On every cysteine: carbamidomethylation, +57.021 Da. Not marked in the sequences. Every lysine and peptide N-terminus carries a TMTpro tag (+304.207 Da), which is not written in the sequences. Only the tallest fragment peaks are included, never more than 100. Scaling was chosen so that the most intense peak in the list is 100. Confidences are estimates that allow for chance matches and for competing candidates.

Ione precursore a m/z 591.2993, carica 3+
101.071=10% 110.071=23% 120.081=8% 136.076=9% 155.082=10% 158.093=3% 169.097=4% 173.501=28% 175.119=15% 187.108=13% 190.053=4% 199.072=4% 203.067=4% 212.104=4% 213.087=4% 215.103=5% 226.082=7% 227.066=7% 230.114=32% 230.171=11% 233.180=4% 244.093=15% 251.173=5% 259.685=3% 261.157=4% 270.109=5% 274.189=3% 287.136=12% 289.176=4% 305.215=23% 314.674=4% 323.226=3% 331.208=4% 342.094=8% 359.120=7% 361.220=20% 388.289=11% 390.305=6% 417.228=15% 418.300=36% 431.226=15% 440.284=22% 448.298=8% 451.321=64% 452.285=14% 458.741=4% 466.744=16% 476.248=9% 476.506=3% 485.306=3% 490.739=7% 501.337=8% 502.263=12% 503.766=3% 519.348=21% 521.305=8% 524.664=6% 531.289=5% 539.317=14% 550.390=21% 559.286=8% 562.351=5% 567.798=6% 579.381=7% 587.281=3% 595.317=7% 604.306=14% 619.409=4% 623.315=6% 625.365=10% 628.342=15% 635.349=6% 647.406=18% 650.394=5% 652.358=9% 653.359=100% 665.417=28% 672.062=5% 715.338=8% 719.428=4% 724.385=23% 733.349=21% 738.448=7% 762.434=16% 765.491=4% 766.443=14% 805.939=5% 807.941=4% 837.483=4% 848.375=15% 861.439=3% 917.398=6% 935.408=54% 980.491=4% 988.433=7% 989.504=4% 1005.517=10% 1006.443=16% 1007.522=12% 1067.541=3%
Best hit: FSNLASDEQDSVR, probability 99%
Mods: only the fixed ones
Molecular formula: C68[13C]7H119N19[15N]2O28
Calculated mass: 1770.8709 Da
Share of listed intensity explained: 38%
Backbone bonds with an ion: 12 of 12
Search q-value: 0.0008
Protein match: Serine/threonine-protein phosphatase 2A 65 kDa regulatory subunit A alpha isoform (Ppp2r1a, Q76MZ3)
Neutral mass: 1770.876 Da
Residues whose order the peaks leave open: none
Assigned peaks: Q immonium = 101.07 | F immonium = 120.08 | y1-NH3 = 158.09 | y1 = 175.12 | y4-NH3(2+) = 230.11 | y2 = 274.19 | cleaved tag = 305.22 | y3 = 361.22 | b1 = 452.29 | y4 = 476.25 | b2-H2O = 521.31 | b2 = 539.32 | y5-NH3 = 587.28 | y5 = 604.31 | a3 = 625.37 | b3-H2O = 635.35 | b3 = 653.36 | y6-H2O = 715.34 | y6 = 733.35 | a4 = 738.45 | b4 = 766.44 | b5 = 837.48 | y7 = 848.38 | y8-H2O = 917.40 | y8 = 935.41 | y9-H2O = 988.43 | y9 = 1006.44

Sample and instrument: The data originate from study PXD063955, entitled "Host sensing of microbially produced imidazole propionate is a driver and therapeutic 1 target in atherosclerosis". The sample was obtained from Mus musculus. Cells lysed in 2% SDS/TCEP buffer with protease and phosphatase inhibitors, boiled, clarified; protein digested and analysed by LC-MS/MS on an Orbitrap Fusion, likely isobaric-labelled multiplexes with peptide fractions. Digestion of the proteins employed trypsin. The peptide ions were fragmented by HCD; the mass spectrometer was Orbitrap Fusion.